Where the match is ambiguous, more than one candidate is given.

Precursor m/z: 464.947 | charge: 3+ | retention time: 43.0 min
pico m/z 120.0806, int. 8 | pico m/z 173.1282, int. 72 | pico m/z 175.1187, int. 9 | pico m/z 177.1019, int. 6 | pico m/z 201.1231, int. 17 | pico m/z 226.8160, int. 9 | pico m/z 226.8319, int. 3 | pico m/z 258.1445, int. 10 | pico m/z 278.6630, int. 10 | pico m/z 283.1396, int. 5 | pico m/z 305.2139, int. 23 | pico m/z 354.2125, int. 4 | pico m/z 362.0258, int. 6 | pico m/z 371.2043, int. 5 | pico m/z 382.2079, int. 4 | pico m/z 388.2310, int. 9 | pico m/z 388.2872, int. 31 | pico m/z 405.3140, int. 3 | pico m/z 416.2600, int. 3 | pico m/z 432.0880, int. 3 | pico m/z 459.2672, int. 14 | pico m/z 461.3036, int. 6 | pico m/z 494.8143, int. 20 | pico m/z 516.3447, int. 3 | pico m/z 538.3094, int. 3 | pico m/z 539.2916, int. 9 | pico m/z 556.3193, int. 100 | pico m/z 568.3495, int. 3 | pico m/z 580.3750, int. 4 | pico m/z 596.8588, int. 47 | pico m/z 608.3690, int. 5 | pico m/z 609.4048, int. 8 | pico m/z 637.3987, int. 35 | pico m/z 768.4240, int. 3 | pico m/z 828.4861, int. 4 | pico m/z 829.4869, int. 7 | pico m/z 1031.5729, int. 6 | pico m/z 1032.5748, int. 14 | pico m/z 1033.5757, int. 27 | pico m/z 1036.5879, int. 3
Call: TVGFK[TMTpro]PAGGVR
Conf.: 99%
Share of listed intensity explained: 72%; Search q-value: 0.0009; Measured neutral mass: 1391.819 Da; Order not fixed by the main ion series: T1-V2, G8-V10
Marked peaks: 556.3193 [y6+], 173.1282 [a2+], 596.8588 [y9++], 637.3987 [GFK[TMTpro] internal], 305.2139 [tag ion], 494.8143 [y7++], 201.1231 [b2+], 459.2672 [y5+], 278.6630 [y6++], 258.1445 [b3+], 175.1187 [y1+], 388.2310 [y4+], 539.2916 [y6-NH3+], 120.0806 [immonium F], 283.1396 [PAGG internal], 371.2043 [y4-NH3+], 382.2079 [PAGGV internal], 580.3750 [FK[TMTpro] internal], 568.3495 [y8++]

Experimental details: The proteins had been digested by trypsin. Instrument used: Orbitrap Fusion Lumos.